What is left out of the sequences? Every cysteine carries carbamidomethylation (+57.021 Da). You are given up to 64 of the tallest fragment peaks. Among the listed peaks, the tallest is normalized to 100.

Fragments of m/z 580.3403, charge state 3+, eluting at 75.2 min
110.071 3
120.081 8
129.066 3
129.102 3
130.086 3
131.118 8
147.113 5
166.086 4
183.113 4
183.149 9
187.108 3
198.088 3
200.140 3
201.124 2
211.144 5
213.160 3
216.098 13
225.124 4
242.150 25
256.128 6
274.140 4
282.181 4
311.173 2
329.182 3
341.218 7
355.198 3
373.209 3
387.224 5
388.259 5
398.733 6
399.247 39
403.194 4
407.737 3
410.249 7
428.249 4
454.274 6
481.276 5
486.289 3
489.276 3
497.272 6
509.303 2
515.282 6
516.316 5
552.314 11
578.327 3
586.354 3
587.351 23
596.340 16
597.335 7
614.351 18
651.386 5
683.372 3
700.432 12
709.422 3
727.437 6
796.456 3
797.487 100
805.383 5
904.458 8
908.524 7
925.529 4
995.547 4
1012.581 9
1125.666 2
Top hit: LQVSSVLSQPLAQAAVK
Probability: 99%
Could also be: n/a
Formula: C77H135N21O24
Calculated mass: 1737.9989 Da
Error: +0.1 ppm
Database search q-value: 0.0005
From protein: Dolichyl-diphosphooligosaccharide--protein glycosyltransferase subunit 2 (Rpn2, P25235)
Species: Rattus norvegicus
Observed mass: 1737.999 Da
Labelled peaks: 797.487 y8, 399.247 y8++, 242.150 b2, 587.351 y6, 614.351 b6, 596.340 b6-H2O, 216.098 int. SQ, 700.432 y7, 552.314 int. PLAQAA, 183.149 int. PL-CO, 1012.581 y10, 341.218 b3, 908.524 y9-NH3, 256.128 int. VSS-H2O, 515.282 b5, 497.272 b5-H2O, 727.437 b7, 388.259 y4, 516.316 y5, 211.144 int. PL, 387.224 int. SSVL, 147.113 y1, 481.276 int. PLAQA, 995.547 y10-NH3, 282.181 int. PLA, 274.140 int. VSS, 183.113 int. LS-H2O, 428.249 b4, 225.124 b2-NH3, 586.354 a6, 129.102 y1-H2O, 709.422 b7-H2O, 187.108 int. VS, 213.160 int. VL, 198.088 int. SQ-H2O, 329.182 int. LSQ, 373.209 int. VSSV, 796.456 b8-H2O, 130.086 y1-NH3, 1125.666 y11, 201.124 int. LS, 311.173 int. LSQ-H2O

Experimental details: Sample species: Rattus norvegicus. The study profiles the proteins in two decellularized rat-derived scaffolds to judge their capacity to induce vascular regeneration as vascular grafts. It compares a decellularized polycaprolactone fiber skeleton reinforced biotube with decellularized thoracic artery using label-free proteomics. The digesting enzyme was trypsin. Instrument and fragmentation method: Orbitrap Fusion, HCD.